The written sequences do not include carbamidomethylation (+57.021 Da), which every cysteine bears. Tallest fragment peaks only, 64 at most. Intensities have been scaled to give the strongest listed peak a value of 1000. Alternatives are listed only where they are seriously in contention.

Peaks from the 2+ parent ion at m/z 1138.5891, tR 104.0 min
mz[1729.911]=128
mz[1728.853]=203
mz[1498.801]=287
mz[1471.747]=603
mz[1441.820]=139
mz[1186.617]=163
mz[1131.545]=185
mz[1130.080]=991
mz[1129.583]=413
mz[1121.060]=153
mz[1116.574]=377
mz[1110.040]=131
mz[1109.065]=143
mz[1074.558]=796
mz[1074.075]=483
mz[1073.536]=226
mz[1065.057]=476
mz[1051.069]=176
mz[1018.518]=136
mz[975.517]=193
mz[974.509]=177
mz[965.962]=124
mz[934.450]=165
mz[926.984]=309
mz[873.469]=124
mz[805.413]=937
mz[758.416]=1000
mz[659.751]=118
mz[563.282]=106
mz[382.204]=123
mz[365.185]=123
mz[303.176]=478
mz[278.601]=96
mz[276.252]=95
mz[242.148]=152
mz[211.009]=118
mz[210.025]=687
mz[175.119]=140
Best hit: LQSAMTEGGVVLREPQRIYE
Match probability: 99%
Mods: none
Calculated monoisotopic mass: 2275.1631 Da
Precursor error: +0.3 ppm
Explained intensity: 54%
Bond coverage: 10 of 19
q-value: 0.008
Protein's organism: Homo sapiens
Precursor neutral mass: 2275.164 Da
Order taken from the database: L1-Q2, A4-M5, T6-E7, G8-V11, P15-R17, I18-Y19
Marked peaks: 805.413 is y6 | 934.450 is y7 +E | 758.416 is y13(2+) | 873.469 is y15(2+) +TE | 974.509 is y17(2+) +AM | 242.148 is b2 +LQ | 1073.536 is b11 | 1186.617 is b12 +L | 1471.747 is b14 +RE | 926.984 is b17(2+) +PQR | 1065.057 is b19(2+) +IY | 563.282 is y4-NH3 | 1498.801 is y13-NH3 | 382.204 is b4-H2O | 1129.583 is precursor-H2O(2+) | 1130.080 is precursor-NH3(2+)

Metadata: Species listed for the study: Homo sapiens and Mus musculus. enzyme=trypsin. Spectrometer: Q Exactive.